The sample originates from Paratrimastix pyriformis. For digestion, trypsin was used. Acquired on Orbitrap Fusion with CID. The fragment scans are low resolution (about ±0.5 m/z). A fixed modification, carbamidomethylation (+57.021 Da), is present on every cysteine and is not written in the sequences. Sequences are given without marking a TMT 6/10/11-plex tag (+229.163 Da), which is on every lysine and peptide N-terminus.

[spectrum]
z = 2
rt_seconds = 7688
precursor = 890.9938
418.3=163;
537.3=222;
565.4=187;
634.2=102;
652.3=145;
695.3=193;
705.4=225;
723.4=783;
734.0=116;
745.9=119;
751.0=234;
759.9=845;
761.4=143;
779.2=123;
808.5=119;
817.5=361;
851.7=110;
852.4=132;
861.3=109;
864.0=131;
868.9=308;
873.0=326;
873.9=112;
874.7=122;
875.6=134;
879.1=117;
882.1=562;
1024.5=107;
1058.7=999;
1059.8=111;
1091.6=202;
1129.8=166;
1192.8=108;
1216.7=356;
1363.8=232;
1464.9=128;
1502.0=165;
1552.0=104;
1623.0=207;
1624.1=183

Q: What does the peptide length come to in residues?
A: 15 residues long.

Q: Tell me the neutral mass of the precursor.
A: First m/z − 1.00728, then × 2: 1779.973 Da.

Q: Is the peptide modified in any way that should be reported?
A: No modification to report.

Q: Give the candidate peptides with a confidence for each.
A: {"STFSAPSLATIGRPF": "very strong, 99%"}

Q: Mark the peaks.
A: b2 418.3, a3 537.3, b3 565.4, b4 652.3, b5-H2O 705.4, b5 723.4, b13 2+ 759.9, y7 761.4, b14 2+ 808.5, y8 874.7, p-H2O 2+ 882.1, y10 1058.7, y10 isotope 1059.8, b9 1091.6, y11 1129.8, b10 1192.8, y12 1216.7, y13 1363.8, y14 1464.9, b13-NH3 1502.0

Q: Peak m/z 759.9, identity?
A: The ion b13 2+ gives the peak at m/z 759.9; it corresponds to the first 13 residues (STFSAPSLATIGR), charge 2+.

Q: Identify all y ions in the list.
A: y7, y8, y10, y11, y12, y13 and y14.

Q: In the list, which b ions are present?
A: b2, b3, b4, b5, b9, b10, b13 and b14.